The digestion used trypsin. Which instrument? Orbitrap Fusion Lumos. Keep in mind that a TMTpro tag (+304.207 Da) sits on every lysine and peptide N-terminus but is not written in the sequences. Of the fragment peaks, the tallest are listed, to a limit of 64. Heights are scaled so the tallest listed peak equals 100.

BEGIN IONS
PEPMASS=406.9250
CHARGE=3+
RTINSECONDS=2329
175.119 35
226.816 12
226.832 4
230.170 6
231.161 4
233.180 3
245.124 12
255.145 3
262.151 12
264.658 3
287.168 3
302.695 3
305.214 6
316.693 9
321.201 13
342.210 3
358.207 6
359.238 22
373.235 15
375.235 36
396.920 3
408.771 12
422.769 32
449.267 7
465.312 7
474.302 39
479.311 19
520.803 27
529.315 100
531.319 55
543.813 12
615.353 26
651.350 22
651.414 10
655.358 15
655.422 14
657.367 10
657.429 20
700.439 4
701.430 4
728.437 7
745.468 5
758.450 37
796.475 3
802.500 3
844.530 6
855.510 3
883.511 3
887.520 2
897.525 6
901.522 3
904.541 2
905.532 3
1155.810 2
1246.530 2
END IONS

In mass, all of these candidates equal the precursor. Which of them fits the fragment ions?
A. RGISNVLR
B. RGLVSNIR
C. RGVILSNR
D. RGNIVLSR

D - RGNIVLSR. A count of matched b and y ions gives 4 for A, 4 for B, 4 for C and 13 for D.

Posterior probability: 0.99
Fragment assignments:
- 175.119: y1
- 231.161: b1++
- 245.124: y2-NH3
- 262.151: y2
- 305.214: cleaved tag
- 316.693: b3++
- 342.210: y6-H2O++
- 358.207: y3-NH3
- 373.235: b4++
- 375.235: y3
- 422.769: b5++
- 474.302: y4
- 479.311: b6++
- 615.353: b3-NH3
- 701.430: y6
- 728.437: b4-NH3
- 745.468: b4
- 758.450: y7
- 844.530: b5